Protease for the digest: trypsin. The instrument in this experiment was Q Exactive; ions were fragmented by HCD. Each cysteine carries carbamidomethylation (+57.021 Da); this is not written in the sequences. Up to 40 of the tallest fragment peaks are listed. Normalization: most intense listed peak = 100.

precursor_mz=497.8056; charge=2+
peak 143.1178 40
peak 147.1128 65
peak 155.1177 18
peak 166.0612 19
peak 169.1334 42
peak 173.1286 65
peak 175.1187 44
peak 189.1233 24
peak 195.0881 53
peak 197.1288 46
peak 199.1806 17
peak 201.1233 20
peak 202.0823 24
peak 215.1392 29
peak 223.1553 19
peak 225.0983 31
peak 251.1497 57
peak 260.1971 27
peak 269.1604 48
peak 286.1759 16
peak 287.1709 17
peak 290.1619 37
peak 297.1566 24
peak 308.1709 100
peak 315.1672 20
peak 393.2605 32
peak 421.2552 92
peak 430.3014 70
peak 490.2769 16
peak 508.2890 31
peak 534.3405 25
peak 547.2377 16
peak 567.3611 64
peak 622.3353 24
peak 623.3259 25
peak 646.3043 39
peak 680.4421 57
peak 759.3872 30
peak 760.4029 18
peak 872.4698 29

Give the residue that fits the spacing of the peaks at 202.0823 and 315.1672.
Observed difference: 113.0849. Matching residue: leucine or isoleucine (L/I). Residue mass: 113.0841.

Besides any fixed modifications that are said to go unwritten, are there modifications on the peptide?
Modifications to report: none.

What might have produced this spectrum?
{"GGSILHGLLK": "99%"}

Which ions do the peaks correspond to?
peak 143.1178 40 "unknown"
peak 147.1128 65 "y1"
peak 155.1177 18 "unknown"
peak 166.0612 19 "unknown"
peak 169.1334 42 "unknown"
peak 173.1286 65 "unknown"
peak 175.1187 44 "unknown"
peak 189.1233 24 "unknown"
peak 195.0881 53 "unknown"
peak 197.1288 46 "unknown"
peak 199.1806 17 "unknown"
peak 201.1233 20 "unknown"
peak 202.0823 24 "b3"
peak 215.1392 29 "unknown"
peak 223.1553 19 "unknown"
peak 225.0983 31 "unknown"
peak 251.1497 57 "unknown"
peak 260.1971 27 "y2"
peak 269.1604 48 "unknown"
peak 286.1759 16 "unknown"
peak 287.1709 17 "a4"
peak 290.1619 37 "unknown"
peak 297.1566 24 "b4-18"
peak 308.1709 100 "int. LHG"
peak 315.1672 20 "b4"
peak 393.2605 32 "unknown"
peak 421.2552 92 "int. ILHG"
peak 430.3014 70 "y4"
peak 490.2769 16 "unknown"
peak 508.2890 31 "unknown"
peak 534.3405 25 "unknown"
peak 547.2377 16 "unknown"
peak 567.3611 64 "y5"
peak 622.3353 24 "b7"
peak 623.3259 25 "unknown"
peak 646.3043 39 "unknown"
peak 680.4421 57 "y6"
peak 759.3872 30 "unknown"
peak 760.4029 18 "unknown"
peak 872.4698 29 "unknown"

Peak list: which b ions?
b3, b4 and b7.

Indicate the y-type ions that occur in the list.
y1, y2, y4, y5 and y6.